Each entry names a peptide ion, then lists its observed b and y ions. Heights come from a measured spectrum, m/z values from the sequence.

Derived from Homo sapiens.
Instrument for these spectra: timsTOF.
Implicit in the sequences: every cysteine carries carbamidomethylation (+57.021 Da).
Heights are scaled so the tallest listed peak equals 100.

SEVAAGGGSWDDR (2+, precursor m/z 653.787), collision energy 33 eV
217.082: 15 "b2" | 290.146: 18 "y2" | 316.150: 32 "b3" | 387.187: 32 "b4" | 405.173: 7 "y3" | 458.225: 11 "b5" | 515.246: 3 "b6" | 572.267: 10 "b7"
591.252: 20 "y4" | 678.284: 22 "y5" | 735.306: 10 "y6" | 792.327: 4 "y7" | 849.349: 100 "y8" | 902.400: 10 "b10" | 920.386: 44 "y9" | 991.423: 67 "y10"
1090.491: 14 "y11"

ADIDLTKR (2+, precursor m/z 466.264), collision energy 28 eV
303.214: 11 "y2" | 404.262: 24 "y3" | 415.182: 7 "b4" | 517.346: 45 "y4" | 528.266: 15 "b5" | 629.314: 9 "b6" | 632.373: 100 "y5" | 745.457: 23 "y6"
860.484: 20 "y7"

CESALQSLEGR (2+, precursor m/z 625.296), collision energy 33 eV
361.183: 70 "y3" | 377.113: 30 "b3" | 448.150: 34 "b4" | 474.267: 67 "y4" | 561.234: 100 "b5" | 561.299: 61 "y5" | 689.358: 90 "y6" | 802.442: 42 "y7"
873.479: 78 "y8" | 960.511: 31 "y9" | 1089.553: 31 "y10"

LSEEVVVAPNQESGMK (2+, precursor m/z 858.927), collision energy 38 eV
330.166: 40 "b3" | 422.207: 39 "y4" | 459.209: 58 "b4" | 551.249: 39 "y5" | 558.277: 78 "b5" | 657.345: 94 "b6" | 756.414: 55 "b7" | 793.351: 21 "y7"
827.451: 100 "b8" | 890.404: 59 "y8" | 924.504: 33 "b9" | 961.441: 99 "y9" | 1060.509: 65 "y10" | 1159.578: 30 "y11" | 1166.605: 28 "b11" | 1258.646: 43 "y12"
1387.689: 18 "y13"

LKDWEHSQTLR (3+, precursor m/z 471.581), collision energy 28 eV
242.186: 21 "b2" | 288.203: 9 "y2" | 357.213: 24 "b3" | 371.204: 33 "y6++" | 389.251: 18 "y3" | 435.725: 15 "y7++" | 448.717: 19 "b7++" | 517.309: 52 "y4"
528.765: 44 "y8++" | 543.293: 10 "b4" | 563.270: 10 "b9++" | 586.278: 100 "y9++" | 604.341: 97 "y5" | 650.326: 75 "y10++" | 672.335: 11 "b5" | 741.400: 38 "y6"
809.394: 10 "b6" | 870.443: 17 "y7" | 896.426: 8 "b7" | 1024.485: 21 "b8" | 1056.522: 10 "y8" | 1125.532: 10 "b9" | 1171.549: 18 "y9"